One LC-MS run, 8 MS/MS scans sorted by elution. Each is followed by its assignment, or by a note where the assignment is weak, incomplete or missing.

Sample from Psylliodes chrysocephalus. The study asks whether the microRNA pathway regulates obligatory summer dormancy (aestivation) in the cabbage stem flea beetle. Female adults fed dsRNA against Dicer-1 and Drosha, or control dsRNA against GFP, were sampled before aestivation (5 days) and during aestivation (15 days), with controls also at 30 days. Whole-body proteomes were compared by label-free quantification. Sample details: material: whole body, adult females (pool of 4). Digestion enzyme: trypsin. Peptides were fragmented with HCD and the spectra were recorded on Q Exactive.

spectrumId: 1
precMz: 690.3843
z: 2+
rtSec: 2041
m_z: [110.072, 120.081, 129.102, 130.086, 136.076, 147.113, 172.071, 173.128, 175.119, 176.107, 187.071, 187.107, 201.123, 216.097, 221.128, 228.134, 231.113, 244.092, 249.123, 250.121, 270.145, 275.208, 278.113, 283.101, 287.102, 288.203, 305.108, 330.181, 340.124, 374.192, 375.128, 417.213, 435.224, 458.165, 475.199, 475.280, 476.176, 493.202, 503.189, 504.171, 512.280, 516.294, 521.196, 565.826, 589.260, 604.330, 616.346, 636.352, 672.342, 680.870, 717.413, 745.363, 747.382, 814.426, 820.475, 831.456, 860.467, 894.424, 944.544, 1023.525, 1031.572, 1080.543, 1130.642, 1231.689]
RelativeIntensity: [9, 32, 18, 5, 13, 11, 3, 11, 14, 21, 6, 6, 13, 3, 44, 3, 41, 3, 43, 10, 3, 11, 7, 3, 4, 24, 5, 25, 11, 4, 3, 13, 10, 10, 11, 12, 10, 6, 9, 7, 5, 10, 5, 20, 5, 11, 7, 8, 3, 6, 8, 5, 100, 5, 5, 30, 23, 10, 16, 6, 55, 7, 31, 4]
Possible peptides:
  FTVSINIEAEKK with an M+1 precursor, almost certain, 99%
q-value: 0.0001; Taxon: Psylliodes chrysocephalus
Fragment assignments: immonium F 120.08; y1-H2O 129.10; y1-NH3 130.09; y1 147.11; internal TV-CO 173.13; internal VS 187.11; internal TV 201.12; a2 221.13; internal IN 228.13; b2-H2O 231.11; b2 249.12; y2 275.21; b3-H2O 330.18; b4-H2O 417.21; b4 435.22; y9++ 516.29; y10++ 565.83; y5 604.33; y11++ 616.35; y6 717.41; y7-NH3 814.43; y7 831.46; y8 944.54; y9 1031.57; y10 1130.64; y11 1231.69

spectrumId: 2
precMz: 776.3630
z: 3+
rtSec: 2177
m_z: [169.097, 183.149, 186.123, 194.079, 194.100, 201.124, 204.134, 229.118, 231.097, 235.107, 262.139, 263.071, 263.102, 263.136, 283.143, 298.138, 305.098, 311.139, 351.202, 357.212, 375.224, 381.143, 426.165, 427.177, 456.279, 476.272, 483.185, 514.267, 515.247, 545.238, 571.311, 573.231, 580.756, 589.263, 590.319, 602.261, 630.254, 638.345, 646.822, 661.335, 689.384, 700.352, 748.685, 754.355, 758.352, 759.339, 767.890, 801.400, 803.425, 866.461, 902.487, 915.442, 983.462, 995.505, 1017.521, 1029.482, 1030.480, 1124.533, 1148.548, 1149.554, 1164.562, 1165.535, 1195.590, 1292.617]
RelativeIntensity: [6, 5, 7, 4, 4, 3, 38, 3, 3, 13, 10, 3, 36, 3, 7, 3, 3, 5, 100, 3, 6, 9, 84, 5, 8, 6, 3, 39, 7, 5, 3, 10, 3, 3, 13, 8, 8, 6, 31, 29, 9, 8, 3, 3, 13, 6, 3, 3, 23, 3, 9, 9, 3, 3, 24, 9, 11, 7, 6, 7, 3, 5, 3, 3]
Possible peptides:
  KVEVDETNNMM(ox)DVNVNTLDK with an M+3 precursor, more likely than not, 65%
  KVEVDETNNM(ox)MDVNVNTLDK with an M+3 precursor, less likely, 30%
The site of the modification is ambiguous.
Taxon: Psylliodes chrysocephalus
Fragment assignments (first sequence): y2 262.14; b3 357.21; y3 375.22; b4 456.28; y4 476.27; b9++ 515.25; b5 571.31; y5 590.32; y6 689.38; b6 700.35; b7 801.40; y7 803.43; y8 902.49; b8 915.44; y9 1017.52; b9 1029.48; b9 iso1 1030.48; y10 1164.56

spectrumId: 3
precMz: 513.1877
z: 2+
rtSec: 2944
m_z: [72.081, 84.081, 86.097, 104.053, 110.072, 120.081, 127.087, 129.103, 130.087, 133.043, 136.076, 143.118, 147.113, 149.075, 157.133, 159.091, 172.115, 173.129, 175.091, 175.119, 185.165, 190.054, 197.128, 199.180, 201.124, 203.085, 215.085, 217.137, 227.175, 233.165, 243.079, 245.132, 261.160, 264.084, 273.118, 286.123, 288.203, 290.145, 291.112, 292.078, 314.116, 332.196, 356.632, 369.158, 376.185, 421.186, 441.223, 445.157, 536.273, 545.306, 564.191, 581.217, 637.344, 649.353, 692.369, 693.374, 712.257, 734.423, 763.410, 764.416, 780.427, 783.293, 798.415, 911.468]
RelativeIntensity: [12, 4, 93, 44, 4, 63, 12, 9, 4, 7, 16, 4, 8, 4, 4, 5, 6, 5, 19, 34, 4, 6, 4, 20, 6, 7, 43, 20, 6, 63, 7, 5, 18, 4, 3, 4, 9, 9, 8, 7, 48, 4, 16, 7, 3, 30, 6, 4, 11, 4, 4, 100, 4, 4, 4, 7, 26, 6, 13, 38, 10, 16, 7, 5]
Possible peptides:
  C(pyrocam)VAMC(cam)MDR, more likely than not, 75%
Fragment assignments: immonium V 72.08; immonium M 104.05; immonium C(cam) 133.04; internal AM-CO 175.09; y1 175.12; internal AM 203.09; a2 215.09; b2 243.08; internal MC(cam)-CO 264.08; y2-NH3 273.12; a3 286.12; y2 290.15; y4++ 291.11; internal MC(cam) 292.08; b3 314.12; y5++ 356.63; y3 421.19; b4 445.16; y4-NH3 564.19; y4 581.22; y5 712.26; y6 783.29

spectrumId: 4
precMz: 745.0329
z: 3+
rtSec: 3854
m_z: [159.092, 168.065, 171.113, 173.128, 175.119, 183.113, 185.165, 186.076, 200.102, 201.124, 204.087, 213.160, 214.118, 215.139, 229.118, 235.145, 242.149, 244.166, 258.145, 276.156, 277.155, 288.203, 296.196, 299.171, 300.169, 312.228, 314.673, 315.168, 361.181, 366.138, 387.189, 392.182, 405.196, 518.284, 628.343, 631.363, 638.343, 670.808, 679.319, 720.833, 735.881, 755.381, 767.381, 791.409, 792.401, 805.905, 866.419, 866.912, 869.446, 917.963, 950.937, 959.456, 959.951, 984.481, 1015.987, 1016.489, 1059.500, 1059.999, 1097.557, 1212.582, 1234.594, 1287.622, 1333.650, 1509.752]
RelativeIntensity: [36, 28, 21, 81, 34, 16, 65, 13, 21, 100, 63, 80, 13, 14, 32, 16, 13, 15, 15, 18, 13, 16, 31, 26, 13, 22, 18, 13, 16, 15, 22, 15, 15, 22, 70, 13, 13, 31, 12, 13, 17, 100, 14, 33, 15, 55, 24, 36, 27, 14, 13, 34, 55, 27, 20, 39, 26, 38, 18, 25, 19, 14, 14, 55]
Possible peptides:
  LSLWC(cam)THVNTMEQLLEEK with an M+2 precursor, almost certain, 99%
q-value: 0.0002; Taxon: Psylliodes chrysocephalus
Fragment assignments: immonium W 159.09; a2 173.13; b2-H2O 183.11; b2 201.12; y2-H2O 258.15; y2 276.16; b3-H2O 296.20; internal VNT 315.17; y3-H2O 387.19; y3 405.20; y4 518.28; y5 631.36; y14++ 866.42; y15-NH3++ 950.94; y15++ 959.46; y15++ iso1 959.95; y16++ 1015.99; y16++ iso1 1016.49; y17++ 1059.50; y17++ iso1 1060.00; b10 1212.58; y10 1234.59; y11 1333.65

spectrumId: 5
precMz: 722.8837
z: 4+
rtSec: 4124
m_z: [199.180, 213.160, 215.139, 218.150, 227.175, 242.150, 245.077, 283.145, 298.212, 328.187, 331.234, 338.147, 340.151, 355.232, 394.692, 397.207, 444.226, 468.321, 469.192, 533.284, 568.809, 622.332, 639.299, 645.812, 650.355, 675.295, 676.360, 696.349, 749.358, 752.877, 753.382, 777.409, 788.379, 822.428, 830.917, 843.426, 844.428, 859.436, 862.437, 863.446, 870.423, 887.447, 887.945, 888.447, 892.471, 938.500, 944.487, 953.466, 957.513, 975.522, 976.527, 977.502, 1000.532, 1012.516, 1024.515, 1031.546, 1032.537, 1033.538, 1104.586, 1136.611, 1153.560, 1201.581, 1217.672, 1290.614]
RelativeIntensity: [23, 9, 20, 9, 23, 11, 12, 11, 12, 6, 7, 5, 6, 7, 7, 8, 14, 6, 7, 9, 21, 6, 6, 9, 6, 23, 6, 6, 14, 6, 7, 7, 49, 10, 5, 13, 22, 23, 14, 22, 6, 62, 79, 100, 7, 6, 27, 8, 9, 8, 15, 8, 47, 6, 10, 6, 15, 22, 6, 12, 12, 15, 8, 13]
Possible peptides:
  KSDTDQLVLIGGGVTLHEAMTASTMLAK with an M+1 precursor, highly likely, 90%
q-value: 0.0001; Taxon: Psylliodes chrysocephalus
Fragment assignments: internal LI-CO 199.18; internal LV 213.16; internal TL 215.14; y2 218.15; internal LI 227.18; internal QL 242.15; y3 331.23; b6++ 338.15; b7++ 394.69; b8++ 444.23; y12++ 645.81; y6 650.36; b6 675.30; y14++ 752.88; y14++ iso1 753.38; b7 788.38; y16++ 830.92; y17++ 859.44; b8-NH3 870.42; b8 887.45; y18++ 887.95; y18++ iso1 888.45; y19++ 944.49; b9 1000.53; y10 1024.52; b20++ 1033.54; y11 1153.56; y12 1290.61

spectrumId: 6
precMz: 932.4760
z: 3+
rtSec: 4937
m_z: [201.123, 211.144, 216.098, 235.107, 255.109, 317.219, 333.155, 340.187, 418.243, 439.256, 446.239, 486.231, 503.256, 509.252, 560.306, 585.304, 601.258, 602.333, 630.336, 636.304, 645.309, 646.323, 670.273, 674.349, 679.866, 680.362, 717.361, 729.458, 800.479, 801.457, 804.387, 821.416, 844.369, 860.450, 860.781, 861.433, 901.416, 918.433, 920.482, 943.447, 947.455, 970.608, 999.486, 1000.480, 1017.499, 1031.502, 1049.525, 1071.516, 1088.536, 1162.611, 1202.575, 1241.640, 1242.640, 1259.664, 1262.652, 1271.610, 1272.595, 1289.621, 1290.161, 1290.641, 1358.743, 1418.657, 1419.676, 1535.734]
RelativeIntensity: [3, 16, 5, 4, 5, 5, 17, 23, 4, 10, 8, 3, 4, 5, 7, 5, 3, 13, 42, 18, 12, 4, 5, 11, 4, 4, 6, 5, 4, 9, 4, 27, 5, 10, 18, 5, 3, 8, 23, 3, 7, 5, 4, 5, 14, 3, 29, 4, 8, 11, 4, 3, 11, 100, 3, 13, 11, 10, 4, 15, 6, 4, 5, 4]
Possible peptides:
  FGQLGVDSNVANSFVPLEVFNNEGLK with an M+1 precursor, almost certain, 99%
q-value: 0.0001; Taxon: Psylliodes chrysocephalus
Fragment assignments: internal PL 211.14; internal SF 235.11; y3 317.22; b3 333.16; internal PLE 340.19; a4 418.24; internal VPLE 439.26; b4 446.24; b5-NH3 486.23; b5 503.26; y5 560.31; b6-NH3 585.30; b6 602.33; y11++ 630.34; y6 674.35; y12++ 679.87; y12++ iso1 680.36; b7 717.36; b8 804.39; y7 821.42; b9-NH3 901.42; b9 918.43; y8 920.48; b10-H2O 999.49; b10-NH3 1000.48; b10 1017.50; y9-H2O 1031.50; y9 1049.53; b11-NH3 1071.52; b11 1088.54; y10 1162.61; b12 1202.58; y11-H2O 1241.64; y11-NH3 1242.64; y11 1259.66; b13-H2O 1271.61; b13-NH3 1272.60; b13 1289.62; y12 1358.74; b14-H2O 1418.66; b15 1535.73

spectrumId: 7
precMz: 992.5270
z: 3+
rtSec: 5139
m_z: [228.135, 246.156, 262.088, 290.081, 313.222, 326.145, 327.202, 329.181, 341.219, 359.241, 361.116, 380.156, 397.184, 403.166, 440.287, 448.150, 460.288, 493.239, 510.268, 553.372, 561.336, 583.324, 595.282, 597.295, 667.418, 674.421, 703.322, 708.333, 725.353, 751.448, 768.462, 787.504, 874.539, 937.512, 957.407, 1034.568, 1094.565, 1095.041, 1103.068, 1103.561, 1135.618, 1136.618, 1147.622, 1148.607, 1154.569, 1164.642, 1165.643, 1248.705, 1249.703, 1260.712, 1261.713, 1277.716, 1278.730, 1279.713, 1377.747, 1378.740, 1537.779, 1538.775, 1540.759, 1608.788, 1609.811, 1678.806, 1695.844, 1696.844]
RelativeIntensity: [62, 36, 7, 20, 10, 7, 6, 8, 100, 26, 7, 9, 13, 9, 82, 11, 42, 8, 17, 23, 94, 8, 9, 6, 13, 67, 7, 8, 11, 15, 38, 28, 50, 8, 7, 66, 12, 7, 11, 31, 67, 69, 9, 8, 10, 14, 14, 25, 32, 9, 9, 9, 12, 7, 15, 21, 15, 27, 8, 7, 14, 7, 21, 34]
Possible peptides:
  NILVLNTPGGNAISAC(cam)ELTC(cam)SLITTLAR with an M+3 precursor, almost certain, 99%
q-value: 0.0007; Taxon: Psylliodes chrysocephalus
Fragment assignments: b2 228.14; y2 246.16; internal TC(cam) 262.09; internal C(cam)E 290.08; a3 313.22; internal PGGN 326.15; internal VLN 327.20; internal LNT 329.18; b3 341.22; y3 359.24; internal AC(cam)E 361.12; internal PGGNA 397.18; internal C(cam)EL 403.17; b4 440.29; internal SAC(cam)E 448.15; y4 460.29; internal PGGNAI 510.27; b5 553.37; y5 561.34; b6 667.42; y6 674.42; b7 768.46; y7 787.50; y8 874.54; y9 1034.57; y10 1135.62; y10 iso1 1136.62; b12-NH3 1147.62; b12 1164.64; b12 iso1 1165.64; y11 1248.71; y11 iso1 1249.70; b13 1277.72; b13 iso1 1278.73; y12 1377.75; y12 iso1 1378.74; y13 1537.78; y13 iso1 1538.78; y15-NH3 1678.81; y15 1695.84; y15 iso1 1696.84

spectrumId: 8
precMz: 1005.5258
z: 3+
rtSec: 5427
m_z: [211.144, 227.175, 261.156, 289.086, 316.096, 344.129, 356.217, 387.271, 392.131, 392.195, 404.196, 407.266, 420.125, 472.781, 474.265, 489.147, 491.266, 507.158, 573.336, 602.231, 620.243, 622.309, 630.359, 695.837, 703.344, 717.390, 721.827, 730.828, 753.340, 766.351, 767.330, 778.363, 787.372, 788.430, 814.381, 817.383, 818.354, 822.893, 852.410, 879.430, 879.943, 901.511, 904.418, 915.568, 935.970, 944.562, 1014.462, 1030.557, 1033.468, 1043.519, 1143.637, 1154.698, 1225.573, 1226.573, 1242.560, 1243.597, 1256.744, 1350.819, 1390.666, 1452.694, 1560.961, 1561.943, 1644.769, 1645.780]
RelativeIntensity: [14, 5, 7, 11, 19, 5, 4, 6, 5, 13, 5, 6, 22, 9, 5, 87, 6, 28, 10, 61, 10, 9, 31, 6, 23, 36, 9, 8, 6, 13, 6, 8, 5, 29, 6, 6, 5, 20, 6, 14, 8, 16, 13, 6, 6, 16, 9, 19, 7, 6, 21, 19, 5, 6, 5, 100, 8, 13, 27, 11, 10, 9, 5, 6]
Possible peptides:
  LISLHDAYETDDSLALILELASGGELVR with an M+1 precursor, highly likely, 90%
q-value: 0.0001; Taxon: Psylliodes chrysocephalus
Fragment assignments: b2 227.18; internal ILE 356.22; y3 387.27; y5 573.34; y6 630.36; y7 717.39; b13-H2O++ 721.83; b13++ 730.83; b14-H2O++ 778.36; b14++ 787.37; y8 788.43; b15++ 822.89; b16++ 879.43; y9 901.51; b17++ 935.97; y10 1030.56; y11 1143.64; b15 1644.77; b15 iso1 1645.78